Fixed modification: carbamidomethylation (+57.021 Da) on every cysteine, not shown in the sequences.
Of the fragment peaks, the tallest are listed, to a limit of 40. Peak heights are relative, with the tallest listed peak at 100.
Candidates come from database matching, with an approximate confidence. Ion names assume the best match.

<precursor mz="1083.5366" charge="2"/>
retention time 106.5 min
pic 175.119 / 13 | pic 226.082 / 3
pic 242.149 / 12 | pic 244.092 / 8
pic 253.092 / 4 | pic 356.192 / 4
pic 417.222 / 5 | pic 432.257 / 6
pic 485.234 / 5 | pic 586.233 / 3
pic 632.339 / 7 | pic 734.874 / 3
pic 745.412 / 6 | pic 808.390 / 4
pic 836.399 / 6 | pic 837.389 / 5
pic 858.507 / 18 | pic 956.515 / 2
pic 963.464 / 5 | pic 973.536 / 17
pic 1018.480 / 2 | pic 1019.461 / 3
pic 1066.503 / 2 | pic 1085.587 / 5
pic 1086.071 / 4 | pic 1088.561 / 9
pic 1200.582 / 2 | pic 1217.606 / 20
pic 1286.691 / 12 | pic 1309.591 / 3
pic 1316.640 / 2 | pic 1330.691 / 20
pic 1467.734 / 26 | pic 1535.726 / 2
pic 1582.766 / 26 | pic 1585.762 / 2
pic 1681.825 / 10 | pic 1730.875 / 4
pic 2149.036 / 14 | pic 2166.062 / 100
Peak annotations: [(2166.062, "parent"), (1467.734, "y12"), (1582.766, "y13"), (1217.606, "y10"), (1330.691, "y11"), (858.507, "y7"), (973.536, "y8"), (175.119, "y1"), (242.149, "b2"), (1681.825, "y14"), (1088.561, "y9"), (244.092, "NE internal"), (632.339, "y5"), (432.257, "y3"), (836.399, "b7"), (745.412, "y6"), (485.234, "b4"), (253.092, "DH internal"), (808.390, "a7"), (356.192, "b3"), (226.082, "NE-H2O internal"), (956.515, "y8-NH3"), (1018.480, "y17-NH3²⁺"), (1200.582, "y10-NH3")]
Likeliest peptide: LQNEVDHLEDDLLAEKER (99%)
Calculated mass: 2165.0600 Da
Explained intensity: 81%
Bonds covered: 14 of 17
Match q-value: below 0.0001
Source protein: Tropomyosin-1 (P42637)
Neutral mass: 2165.059 Da
Stretches of unproven order: L1-Q2, A14-E15, K16-E17

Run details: The sample under study is from Schistosoma mansoni. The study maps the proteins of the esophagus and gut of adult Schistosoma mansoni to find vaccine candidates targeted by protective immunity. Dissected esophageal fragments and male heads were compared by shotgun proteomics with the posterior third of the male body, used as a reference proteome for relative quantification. Recorded for this sample: material: male posterior third (back end); time: adult, 45 days after mouse infection; sex: male. Proteolysis was carried out with trypsin.